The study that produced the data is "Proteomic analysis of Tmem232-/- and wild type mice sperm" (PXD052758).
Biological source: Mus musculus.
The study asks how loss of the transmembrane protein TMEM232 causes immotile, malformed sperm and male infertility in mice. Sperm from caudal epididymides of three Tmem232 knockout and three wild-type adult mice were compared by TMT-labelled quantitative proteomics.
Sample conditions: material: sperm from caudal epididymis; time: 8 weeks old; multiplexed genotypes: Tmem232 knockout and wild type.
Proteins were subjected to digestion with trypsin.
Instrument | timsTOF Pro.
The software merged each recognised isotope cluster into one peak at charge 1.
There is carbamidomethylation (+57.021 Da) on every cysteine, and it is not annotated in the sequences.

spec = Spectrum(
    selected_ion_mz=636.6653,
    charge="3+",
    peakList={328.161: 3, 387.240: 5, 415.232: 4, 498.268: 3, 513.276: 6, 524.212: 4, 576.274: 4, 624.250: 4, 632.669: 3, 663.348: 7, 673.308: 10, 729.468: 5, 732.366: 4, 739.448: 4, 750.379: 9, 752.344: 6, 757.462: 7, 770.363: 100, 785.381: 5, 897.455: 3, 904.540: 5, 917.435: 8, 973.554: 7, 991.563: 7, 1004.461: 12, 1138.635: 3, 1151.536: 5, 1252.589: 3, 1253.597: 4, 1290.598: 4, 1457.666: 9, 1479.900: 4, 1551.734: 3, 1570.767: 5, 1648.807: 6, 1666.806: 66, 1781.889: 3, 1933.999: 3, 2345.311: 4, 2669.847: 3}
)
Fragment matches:
- 415.232: PLGF internal
- 513.276: y4
- 576.274: y9++
- 663.348: PLGFTF internal
- 673.308: y5
- 729.468: a7
- 739.448: b7-H2O
- 752.344: y6-H2O
- 757.462: b7
- 770.363: y6
- 785.381: y13++
- 904.540: b8
- 917.435: y7
- 973.554: b9-H2O
- 991.563: b9
- 1004.461: y8
- 1138.635: b10
- 1151.536: y9
- 1252.589: y10
- 1253.597: y10 iso1
- 1551.734: y13-H2O
- 1648.807: y14-H2O
- 1666.806: y14
Best candidate: KLPLGFTFSFPCHQTK
Posterior probability: 99%
Modified residues: only the fixed ones
Molecular formula: C90H134N22O22S
Protein's organism: Mus musculus